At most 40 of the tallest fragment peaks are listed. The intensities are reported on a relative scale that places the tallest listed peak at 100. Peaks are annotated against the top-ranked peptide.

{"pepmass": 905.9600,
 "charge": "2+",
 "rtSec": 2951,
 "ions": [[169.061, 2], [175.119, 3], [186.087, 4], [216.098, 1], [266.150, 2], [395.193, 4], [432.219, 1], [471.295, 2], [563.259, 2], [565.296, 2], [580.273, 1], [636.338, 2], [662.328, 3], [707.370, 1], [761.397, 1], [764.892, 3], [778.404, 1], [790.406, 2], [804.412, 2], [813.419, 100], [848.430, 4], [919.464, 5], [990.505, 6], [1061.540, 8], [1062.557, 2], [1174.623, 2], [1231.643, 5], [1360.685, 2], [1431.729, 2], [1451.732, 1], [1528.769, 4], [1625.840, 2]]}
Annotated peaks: 175.119 y(1) +R; 432.219 y(4) +AAD; 563.259 y(5) +M; 662.328 y(6) +V; 761.397 y(7) +V; 848.430 y(8) +S; 919.464 y(9) +A; 990.505 y(10) +A; 1061.540 y(11) +A; 1174.623 y(12) +L; 1231.643 y(13) +G; 1360.685 y(14) +E; 1431.729 y(15) +A; 1528.769 y(16) +P; 764.892 y(16)++; 1625.840 y(17) +P; 813.419 y(17)++; 186.087 b(2) +GQ; 580.273 b(6); 804.412 y(17)-H2O++; 169.061 b(2)-NH3; 266.150 int. PPA; 395.193 int. PPAE; 565.296 int. PPAEGL
Top hit: GQPPAEGLAAASVVMAADR (0.99)
PTMs: none
Formula: C76H127N23O26S
Precursor mass error: +0.6 ppm
Cleavages seen: 15 of 18
Protein match: Testis-specific Y-encoded-like protein 1 (TSPYL1, Q9H0U9)
Neutral mass: 1809.905 Da

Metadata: Taxon: Homo sapiens. Dissociation method: HCD.